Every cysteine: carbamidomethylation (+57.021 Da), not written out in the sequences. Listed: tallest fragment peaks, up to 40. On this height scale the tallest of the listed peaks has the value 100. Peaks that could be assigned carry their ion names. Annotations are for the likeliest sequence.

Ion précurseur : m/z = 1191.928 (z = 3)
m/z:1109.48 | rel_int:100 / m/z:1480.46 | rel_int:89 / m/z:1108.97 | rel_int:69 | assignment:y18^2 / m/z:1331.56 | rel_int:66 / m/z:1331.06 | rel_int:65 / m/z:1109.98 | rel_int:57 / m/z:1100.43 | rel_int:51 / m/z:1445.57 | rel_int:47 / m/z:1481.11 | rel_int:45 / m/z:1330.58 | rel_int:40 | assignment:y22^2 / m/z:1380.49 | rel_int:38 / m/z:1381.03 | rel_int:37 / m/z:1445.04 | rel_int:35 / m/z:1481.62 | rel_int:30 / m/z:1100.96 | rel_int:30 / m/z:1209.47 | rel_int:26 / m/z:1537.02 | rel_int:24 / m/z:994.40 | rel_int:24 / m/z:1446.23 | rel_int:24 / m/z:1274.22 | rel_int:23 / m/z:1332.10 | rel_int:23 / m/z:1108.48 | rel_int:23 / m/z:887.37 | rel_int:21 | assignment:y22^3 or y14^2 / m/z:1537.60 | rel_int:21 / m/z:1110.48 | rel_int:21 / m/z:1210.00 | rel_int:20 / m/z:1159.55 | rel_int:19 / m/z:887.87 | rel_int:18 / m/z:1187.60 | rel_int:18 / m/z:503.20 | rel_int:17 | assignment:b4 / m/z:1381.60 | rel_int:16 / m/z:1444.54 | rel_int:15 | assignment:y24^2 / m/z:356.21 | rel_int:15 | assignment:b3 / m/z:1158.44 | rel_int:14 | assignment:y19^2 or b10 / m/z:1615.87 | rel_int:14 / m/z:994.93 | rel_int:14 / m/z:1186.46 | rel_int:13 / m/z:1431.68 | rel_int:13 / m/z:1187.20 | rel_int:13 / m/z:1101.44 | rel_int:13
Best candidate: ILEFLAEVNETVPQAFPTHYEEALRDQEER
Probability correct: 60%
Other possibilities: EPHEHNTAVANAEQKTSENQTSPLTVTQNAKAK 5%; other 35%

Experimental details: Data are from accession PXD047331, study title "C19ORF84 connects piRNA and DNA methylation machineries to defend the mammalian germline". The sample under study is from Mus musculus. Digestion enzyme: trypsin. Instrument: Orbitrap Fusion Lumos (fragmentation by HCD). Fragment masses are of low resolution, good to about 0.5 m/z.